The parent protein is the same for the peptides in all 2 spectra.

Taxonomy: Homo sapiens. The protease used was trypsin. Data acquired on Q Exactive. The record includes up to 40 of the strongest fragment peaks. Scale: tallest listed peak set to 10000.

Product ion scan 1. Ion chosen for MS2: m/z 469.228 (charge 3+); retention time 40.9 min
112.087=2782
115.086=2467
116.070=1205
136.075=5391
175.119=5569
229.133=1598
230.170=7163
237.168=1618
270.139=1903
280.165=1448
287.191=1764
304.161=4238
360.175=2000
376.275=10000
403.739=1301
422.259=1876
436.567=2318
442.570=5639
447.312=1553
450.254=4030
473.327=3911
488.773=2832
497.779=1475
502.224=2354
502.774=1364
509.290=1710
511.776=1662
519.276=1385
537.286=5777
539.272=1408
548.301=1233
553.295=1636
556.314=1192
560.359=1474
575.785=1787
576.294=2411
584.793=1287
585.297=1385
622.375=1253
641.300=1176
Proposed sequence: (tmt)-GYSIRS(ph)EER - very high, 99%
Fragment ions: 112.087 is imm R-17 | 136.075 is imm Y | 175.119 is y1 | 230.170 is intact tag | 287.191 is b1 | 304.161 is y2 | 403.739 is b5(2+) | 422.259 is a2 | 436.567 is precursor-98(3+) | 450.254 is b2 | 502.224 is y4-98 | 502.774 is b7-98(2+) | 509.290 is a3 | 519.276 is b3-18 | 537.286 is b3

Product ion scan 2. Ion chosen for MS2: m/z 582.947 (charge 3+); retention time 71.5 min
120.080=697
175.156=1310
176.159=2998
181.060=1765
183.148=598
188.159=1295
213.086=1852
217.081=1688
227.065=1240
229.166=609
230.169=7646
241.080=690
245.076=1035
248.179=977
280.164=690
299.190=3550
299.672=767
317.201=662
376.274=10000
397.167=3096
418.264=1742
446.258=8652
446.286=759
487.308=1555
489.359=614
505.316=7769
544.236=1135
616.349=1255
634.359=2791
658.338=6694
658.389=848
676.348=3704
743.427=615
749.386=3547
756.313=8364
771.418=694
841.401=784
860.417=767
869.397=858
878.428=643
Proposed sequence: (tmt)-S(ph)FPDIEDEEK(tmt) - very high, 99%
Fragment ions: 120.080 is imm F | 213.086 is int PD | 217.081 is int ED-28 | 227.065 is int ED-18 | 230.169 is intact tag | 245.076 is int ED | 376.274 is y1 | 397.167 is b1 | 446.258 is b2-98 | 487.308 is y2-18 | 505.316 is y2 | 544.236 is b2 | 616.349 is y3-18 | 634.359 is y3 | 658.338 is b4-98 | 749.386 is y4 | 756.313 is b4 | 771.418 is b5-98 | 841.401 is a5 | 860.417 is y5-18 | 869.397 is b5 | 878.428 is y5

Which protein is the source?
Zinc finger protein 318 (ZNF318, Q5VUA4).